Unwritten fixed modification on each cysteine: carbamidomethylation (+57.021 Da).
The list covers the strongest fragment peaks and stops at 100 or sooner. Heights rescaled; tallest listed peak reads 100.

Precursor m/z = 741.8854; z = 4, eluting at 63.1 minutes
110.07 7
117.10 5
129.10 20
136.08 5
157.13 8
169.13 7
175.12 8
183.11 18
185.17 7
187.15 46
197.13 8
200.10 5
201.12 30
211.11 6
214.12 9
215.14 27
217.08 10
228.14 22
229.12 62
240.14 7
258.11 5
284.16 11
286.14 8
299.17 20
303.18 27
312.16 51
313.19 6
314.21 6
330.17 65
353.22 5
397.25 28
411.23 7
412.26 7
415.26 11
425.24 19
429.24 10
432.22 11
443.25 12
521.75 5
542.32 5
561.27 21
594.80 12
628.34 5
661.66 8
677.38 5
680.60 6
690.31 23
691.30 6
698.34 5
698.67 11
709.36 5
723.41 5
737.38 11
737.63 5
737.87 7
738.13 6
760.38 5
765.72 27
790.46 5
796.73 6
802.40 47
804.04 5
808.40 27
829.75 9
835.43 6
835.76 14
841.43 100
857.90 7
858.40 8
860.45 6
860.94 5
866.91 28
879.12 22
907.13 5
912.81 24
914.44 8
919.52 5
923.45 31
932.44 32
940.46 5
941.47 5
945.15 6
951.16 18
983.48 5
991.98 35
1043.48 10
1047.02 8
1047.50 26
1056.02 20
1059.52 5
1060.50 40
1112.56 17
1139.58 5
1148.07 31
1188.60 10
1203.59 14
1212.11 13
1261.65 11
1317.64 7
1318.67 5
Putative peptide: LDTIVQAIQHIEGTQEKQELEEEQR, secure, 99%
Modified residues: none | Elemental formula: C125H206N36O47 | Mass error: +9.7 ppm | Cleavages seen: 20 of 24 | Protein: Transcription factor AP-4 (TFAP4, Q01664) | Protein positions: 269-293 | Organism: Homo sapiens | Precursor neutral mass: 2963.512 Da
Ion assignments: 110.07: imm. H, 175.12: y1, 187.15: internal TI-CO, 197.13: internal TI-H2O, 200.10: internal QA, 201.12: a2, 211.11: b2-H2O, 215.14: internal TI, 217.08: internal DT, 228.14: internal VQ, 229.12: b2, 258.11: internal QE, 299.17: internal VQA, 303.18: y2, 312.16: b3-H2O, 313.19: internal QAI, 314.21: internal TIV, 330.17: b3, 412.26: internal IVQA, 415.26: a4, 425.24: b4-H2O, 429.24: internal DTIV, 432.22: y3, 443.25: b4, 521.75: y8-H2O^2+, 542.32: b5, 561.27: y4, 594.80: y9^2+, 661.66: y16^3+, 690.31: y5, 723.41: b7-H2O, 737.38: parent-H2O^4+, 737.63: parent-NH3^4+, 765.72: y19^3+, 808.40: y20^3+, 841.43: y21^3+, 857.90: y14-H2O^2+, 858.40: y14-NH3^2+, 866.91: y14^2+, 879.12: y22^3+, 912.81: y23^3+, 914.44: y15-H2O^2+, 923.45: y15^2+, 932.44: y7, 951.16: y24^3+, 991.98: y16^2+, 1047.02: y17-H2O^2+, 1047.50: y17-NH3^2+, 1056.02: y17^2+, 1060.50: y8, 1112.56: y18^2+, 1148.07: y19^2+, 1188.60: y9, 1203.59: y20-NH3^2+, 1212.11: y20^2+, 1261.65: y21^2+, 1317.64: y10

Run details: Species sampled: Homo sapiens. How were the ions fragmented? By HCD.